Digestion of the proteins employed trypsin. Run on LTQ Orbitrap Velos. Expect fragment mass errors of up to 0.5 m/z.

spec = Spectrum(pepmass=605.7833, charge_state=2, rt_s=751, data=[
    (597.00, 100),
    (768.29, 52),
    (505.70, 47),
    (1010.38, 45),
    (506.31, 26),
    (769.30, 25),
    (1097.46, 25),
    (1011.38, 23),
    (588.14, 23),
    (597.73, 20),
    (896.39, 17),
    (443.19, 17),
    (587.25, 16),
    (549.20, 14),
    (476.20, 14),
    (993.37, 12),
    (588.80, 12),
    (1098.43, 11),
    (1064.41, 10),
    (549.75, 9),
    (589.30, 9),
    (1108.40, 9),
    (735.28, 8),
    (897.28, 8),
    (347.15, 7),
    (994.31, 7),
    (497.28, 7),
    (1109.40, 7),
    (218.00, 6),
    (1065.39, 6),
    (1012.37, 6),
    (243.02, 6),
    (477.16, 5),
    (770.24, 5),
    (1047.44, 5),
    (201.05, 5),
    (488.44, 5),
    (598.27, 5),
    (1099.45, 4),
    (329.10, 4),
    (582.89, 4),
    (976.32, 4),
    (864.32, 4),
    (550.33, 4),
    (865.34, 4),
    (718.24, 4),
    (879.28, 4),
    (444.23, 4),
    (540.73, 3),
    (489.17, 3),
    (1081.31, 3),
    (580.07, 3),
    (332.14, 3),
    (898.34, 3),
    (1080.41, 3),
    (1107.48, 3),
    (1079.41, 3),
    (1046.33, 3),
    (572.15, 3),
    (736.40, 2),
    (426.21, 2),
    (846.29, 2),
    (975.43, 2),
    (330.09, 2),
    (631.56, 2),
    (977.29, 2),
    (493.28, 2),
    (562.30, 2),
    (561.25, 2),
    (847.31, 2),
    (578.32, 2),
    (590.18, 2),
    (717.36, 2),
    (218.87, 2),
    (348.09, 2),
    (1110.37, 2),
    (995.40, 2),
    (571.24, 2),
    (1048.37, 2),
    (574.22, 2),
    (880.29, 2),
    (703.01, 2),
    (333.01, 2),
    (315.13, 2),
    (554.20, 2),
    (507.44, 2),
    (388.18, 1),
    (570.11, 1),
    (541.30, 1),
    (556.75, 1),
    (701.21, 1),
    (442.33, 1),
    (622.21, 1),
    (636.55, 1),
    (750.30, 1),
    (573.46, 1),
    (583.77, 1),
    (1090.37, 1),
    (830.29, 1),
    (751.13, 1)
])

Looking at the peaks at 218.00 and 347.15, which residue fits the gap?
Delta = 129.15; match: glutamate (E) (residue mass 129.04).

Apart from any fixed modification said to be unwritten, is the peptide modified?
Modifications to report: none.

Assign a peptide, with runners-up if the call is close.
ISNQYEEEAK
Match confidence: near certain, 99%

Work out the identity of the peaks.
y_2 218.00
y_3-H2O 329.10
y_3 347.15
b_4-NH3 426.21
b_4 443.19
b_4 13C 444.23
y_4 476.20
y_4 13C 477.16
y_8²⁺ 505.70
y_9²⁺ 549.20
y_5-H2O 587.25
b_5-H2O or y_5-NH3 588.14
precursor-H2O²⁺ 597.00
precursor-NH3²⁺ 597.73
b_6-NH3 718.24
b_6 735.28
b_6 13C 736.40
y_6 768.29
y_6 13C 769.30
b_7-H2O 846.29
b_7 864.32
y_7 896.39
y_7 13C 897.28
b_8-H2O 975.43
b_8-NH3 976.32
b_8-NH3 13C 977.29
b_8 993.37
b_8 13C 994.31
y_8 1010.38
y_8 13C 1011.38
b_9-H2O 1046.33
b_9-NH3 1047.44
b_9-NH3 13C 1048.37
b_9 1064.41
b_9 13C 1065.39
y_9-H2O 1079.41
y_9-NH3 1080.41
y_9 1097.46
y_9 13C 1098.43

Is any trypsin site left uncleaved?
No site was missed.